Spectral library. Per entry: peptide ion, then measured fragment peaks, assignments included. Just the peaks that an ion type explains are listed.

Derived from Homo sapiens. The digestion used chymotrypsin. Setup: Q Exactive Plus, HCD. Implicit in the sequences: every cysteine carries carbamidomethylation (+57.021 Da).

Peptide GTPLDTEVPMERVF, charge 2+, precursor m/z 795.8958
102.055 [5.5] Imm-E
120.081 [11.6] Imm-F
166.086 [5.6] y1
183.149 [29.2] int. PL-CO
211.144 [15.6] int. PL
217.082 [9.4] int. DT
238.119 [11.2] b3-H2O
256.129 [4.2] b3
326.171 [38.0] int. PLD
346.124 [6.9] int. DTE
421.256 [6.5] y3
427.221 [7.3] int. TPLD
466.230 [4.7] b5-H2O
556.261 [17.3] int. PLDTE
585.290 [4.1] b6
655.329 [12.6] int. PLDTEV
696.316 [4.3] b7-H2O
707.857 [4.9] y12-H2O++
708.356 [7.3] y12-H2O++ iso1
716.861 [12.1] y12++
717.362 [12.3] y12++ iso1
778.391 [100.0] y6
877.459 [26.1] y7
1006.504 [14.2] y8
1107.551 [20.1] y9
1222.579 [29.1] y10
1335.660 [6.3] y11
Est. probability: 99%

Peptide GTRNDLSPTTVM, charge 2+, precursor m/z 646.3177
104.053 [5.7] Imm-M
150.058 [22.3] y1
173.128 [16.3] int. LS-CO
181.097 [14.8] int. PT-H2O
199.107 [6.7] int. PT
201.123 [14.7] int. LS
249.126 [21.1] y2
412.206 [6.1] b8-H2O++
421.210 [9.4] b8++
462.728 [10.1] b9-H2O++
513.254 [26.3] b10-H2O++
544.245 [16.2] b5
548.272 [8.9] y5
657.330 [18.0] b6
716.367 [5.5] a7
726.349 [15.3] b7-H2O
744.361 [100.0] b7
914.466 [5.8] a9
924.450 [10.8] b9-H2O
942.458 [15.5] b9
1015.517 [7.7] a10
1025.499 [45.9] b10-H2O
1043.510 [26.8] b10
1114.576 [5.6] a11
1142.568 [5.7] b11
Est. probability: 99%

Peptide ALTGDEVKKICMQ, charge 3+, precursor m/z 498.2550
104.053 [6.1] Imm-M
130.050 [15.8] y1-NH3
147.076 [30.7] y1
157.133 [100.0] a2
159.076 [5.6] int. TG
185.128 [25.2] b2
245.076 [5.2] int. DE
274.101 [11.6] int. TGD
278.116 [14.1] y2
292.078 [6.6] int. CM
302.098 [4.5] int. GDE
403.146 [12.0] int. TGDE
438.147 [8.4] y3
453.746 [4.9] y7++
509.264 [5.0] y8-H2O++
575.782 [6.2] y9++
604.294 [18.5] y10++
654.818 [79.8] y11++
679.325 [10.0] y5
711.359 [6.0] y12++
807.420 [16.5] y6
906.488 [8.4] y7
Est. probability: 99%